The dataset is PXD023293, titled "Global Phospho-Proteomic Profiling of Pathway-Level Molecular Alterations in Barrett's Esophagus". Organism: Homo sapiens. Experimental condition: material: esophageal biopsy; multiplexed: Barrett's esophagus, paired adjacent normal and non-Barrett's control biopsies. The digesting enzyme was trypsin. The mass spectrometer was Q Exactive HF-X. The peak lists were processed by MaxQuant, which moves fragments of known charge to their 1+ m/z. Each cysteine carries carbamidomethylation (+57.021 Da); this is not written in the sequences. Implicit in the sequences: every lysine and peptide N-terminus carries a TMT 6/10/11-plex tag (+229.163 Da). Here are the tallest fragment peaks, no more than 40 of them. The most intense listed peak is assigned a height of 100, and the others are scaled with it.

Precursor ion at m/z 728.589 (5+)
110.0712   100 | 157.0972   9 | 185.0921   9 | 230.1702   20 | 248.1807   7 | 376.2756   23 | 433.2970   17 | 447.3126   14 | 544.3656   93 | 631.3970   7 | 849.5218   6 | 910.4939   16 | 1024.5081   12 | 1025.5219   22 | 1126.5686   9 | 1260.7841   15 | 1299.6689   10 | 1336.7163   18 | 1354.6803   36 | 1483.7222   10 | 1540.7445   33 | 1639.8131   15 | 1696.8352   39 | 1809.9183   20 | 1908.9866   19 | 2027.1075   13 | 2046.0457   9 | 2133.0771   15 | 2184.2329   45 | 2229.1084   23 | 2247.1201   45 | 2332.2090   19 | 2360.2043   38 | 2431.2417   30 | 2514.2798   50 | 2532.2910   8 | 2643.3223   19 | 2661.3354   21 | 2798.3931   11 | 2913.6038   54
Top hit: RPTPNDDTLDEGVGLVHSNIATEHIPSPAK - almost certain
PTMs: only the fixed ones | Explained intensity: 80% | Backbone bonds with an ion: 22 of 29 | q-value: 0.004 | Order not fixed by the main ion series: R1-D6, L9-D10, I25-P26
Labelled peaks: 110.0712: H immonium; 157.0972: internal GV; 185.0921: internal PS; 230.1702: cleaved tag; 376.2756: y1; 447.3126: y2; 544.3656: y3; 631.3970: y4; 910.4939: b6; 1025.5219: b7; 1126.5686: b8; 1354.6803: b10; 1483.7222: b11; 1540.7445: b12; 1639.8131: b13; 1696.8352: b14; 1809.9183: b15; 1908.9866: b16; 2046.0457: b17; 2133.0771: b18; 2229.1084: b19-H2O; 2247.1201: b19; 2332.2090: a20; 2360.2043: b20; 2431.2417: b21; 2514.2798: b22-H2O; 2532.2910: b22; 2643.3223: b23-H2O; 2661.3354: b23; 2798.3931: b24